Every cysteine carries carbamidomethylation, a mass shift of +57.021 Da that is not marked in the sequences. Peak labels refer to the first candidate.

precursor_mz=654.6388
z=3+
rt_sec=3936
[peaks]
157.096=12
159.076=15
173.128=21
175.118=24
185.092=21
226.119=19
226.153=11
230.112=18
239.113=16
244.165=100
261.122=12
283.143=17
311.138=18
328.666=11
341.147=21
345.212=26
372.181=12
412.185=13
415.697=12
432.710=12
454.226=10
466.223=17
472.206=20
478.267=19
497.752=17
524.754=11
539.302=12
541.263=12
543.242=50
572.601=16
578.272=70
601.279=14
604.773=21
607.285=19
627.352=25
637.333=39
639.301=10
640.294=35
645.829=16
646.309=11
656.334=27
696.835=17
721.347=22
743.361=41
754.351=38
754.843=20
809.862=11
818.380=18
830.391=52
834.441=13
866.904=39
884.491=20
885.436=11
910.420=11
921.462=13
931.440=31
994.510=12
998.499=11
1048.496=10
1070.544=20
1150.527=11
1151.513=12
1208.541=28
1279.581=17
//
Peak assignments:
- y1, 175.118
- y3, 472.206
- y4, 543.242
- y5, 656.334
- y5++, 328.666
- y6, 743.361
- y6++, 372.181
- y7, 830.391
- y7++, 415.697
- y8, 931.440
- y8++, 466.223
- y10, 1151.513
- y11, 1208.541
- y11++, 604.773
- y12, 1279.581
- y12++, 640.294
- y13++, 696.835
- y14++, 754.351
- y15++, 818.380
- y16++, 866.904
- y16+++, 578.272
- y17++, 910.420
- y17+++, 607.285
- b3, 230.112
- y5-NH3, 639.301
- y15-NH3++, 809.862
- int SP-CO, 157.096
- int AS, 159.076
- int SP, 185.092
- int PQ, 226.119
- int PQD, 341.147
- int PQDL, 454.226
Proposed peptides:
- AASPQDLAGGYTSSLACHR | 99%
Modifications: only the fixed ones; Calculated monoisotopic mass: 1960.9061 Da; Precursor error: -5.9 ppm; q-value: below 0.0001; Protein match: CDK-activating kinase assembly factor MAT1 (Mnat1, A0A8C2M2X6); Position in protein: 277-295; Order not fixed by the main ion series: G10-Y11, C17-H18

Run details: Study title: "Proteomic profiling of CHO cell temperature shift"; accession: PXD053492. Biological source: Cricetulus griseus. The digest was prepared with trypsin. Acquired on Orbitrap Eclipse with HCD.